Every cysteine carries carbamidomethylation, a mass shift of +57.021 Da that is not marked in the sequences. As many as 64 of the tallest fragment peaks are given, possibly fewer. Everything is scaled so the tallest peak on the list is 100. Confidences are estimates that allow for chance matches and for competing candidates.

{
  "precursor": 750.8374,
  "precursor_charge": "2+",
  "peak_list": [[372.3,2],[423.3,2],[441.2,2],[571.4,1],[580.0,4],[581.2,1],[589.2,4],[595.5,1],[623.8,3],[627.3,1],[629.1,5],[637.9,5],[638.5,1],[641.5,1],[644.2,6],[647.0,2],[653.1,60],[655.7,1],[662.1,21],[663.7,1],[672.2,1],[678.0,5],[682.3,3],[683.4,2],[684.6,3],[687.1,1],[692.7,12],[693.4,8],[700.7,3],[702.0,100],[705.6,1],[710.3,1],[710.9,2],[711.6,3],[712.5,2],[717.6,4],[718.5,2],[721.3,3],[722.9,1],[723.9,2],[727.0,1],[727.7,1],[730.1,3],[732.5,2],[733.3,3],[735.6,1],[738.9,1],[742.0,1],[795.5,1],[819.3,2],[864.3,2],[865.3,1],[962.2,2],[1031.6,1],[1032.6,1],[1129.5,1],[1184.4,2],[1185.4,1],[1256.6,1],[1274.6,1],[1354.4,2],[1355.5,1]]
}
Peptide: SRKS(ph)S(ph)LSFMGIK
Conf.: 0.80
Also possible: S(ph)RKSS(ph)LSFMGIK (prob. 0.15)
Neutral mass: 1499.660 Da
Peak identities, assuming the first: 372.3 -> b3 | 441.2 -> b4-H3PO4 | 682.3 -> y6 | 702.0 -> precursor-H3PO4^2 | 721.3 -> b6-H3PO4 | 962.2 -> y8

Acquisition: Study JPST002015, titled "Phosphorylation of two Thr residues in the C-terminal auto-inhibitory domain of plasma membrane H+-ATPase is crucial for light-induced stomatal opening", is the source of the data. Sample from Arabidopsis thaliana. Sample conditions: material: guard cell protoplasts; extract: phosphopeptides (HAMMOC enrichment). Protease used: trypsin. What were the spectra measured on? LTQ Orbitrap. Expect fragment mass errors of up to 0.5 m/z.